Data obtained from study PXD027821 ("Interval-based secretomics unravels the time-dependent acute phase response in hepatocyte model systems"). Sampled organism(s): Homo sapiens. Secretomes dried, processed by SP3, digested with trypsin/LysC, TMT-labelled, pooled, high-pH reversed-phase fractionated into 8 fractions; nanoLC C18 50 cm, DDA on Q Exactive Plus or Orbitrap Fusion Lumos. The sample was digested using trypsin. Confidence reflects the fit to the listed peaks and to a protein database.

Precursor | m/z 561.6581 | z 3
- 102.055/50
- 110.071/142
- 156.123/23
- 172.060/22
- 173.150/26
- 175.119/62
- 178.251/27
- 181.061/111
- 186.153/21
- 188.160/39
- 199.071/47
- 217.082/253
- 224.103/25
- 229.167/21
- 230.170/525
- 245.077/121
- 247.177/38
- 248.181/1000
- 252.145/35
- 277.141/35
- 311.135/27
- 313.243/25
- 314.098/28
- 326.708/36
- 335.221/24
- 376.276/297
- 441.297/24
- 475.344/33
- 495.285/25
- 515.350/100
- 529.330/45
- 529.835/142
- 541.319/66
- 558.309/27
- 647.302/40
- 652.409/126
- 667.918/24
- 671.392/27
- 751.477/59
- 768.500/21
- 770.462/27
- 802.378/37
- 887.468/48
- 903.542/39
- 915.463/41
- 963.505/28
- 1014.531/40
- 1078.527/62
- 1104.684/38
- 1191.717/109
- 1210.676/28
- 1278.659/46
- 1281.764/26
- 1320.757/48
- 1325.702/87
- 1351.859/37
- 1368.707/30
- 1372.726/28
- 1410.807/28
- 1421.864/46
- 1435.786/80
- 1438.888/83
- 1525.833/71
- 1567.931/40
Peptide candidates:
* (+229.16)-DESGPSIVHRK(+229.16), probability 0.65
Neutral mass: 1681.952 Da
Labelled peaks: 376.276 (y1 +K(+229.16)), 335.221 (y3^2 +HR), 768.500 (y4 +V), 441.297 (y5^2 +I), 802.378 (b6), 915.463 (b7 +I), 1014.531 (b8 +V), 515.350 (y2-NH3), 652.409 (y3-NH3), 326.708 (y3-NH3^2), 751.477 (y4-NH3), 1104.684 (y8-H2O), 1191.717 (y9-H2O), 1320.757 (y10-H2O), 887.468 (a7), 102.055 (Imm-E), 110.071 (Imm-H), 230.170 (whole tag)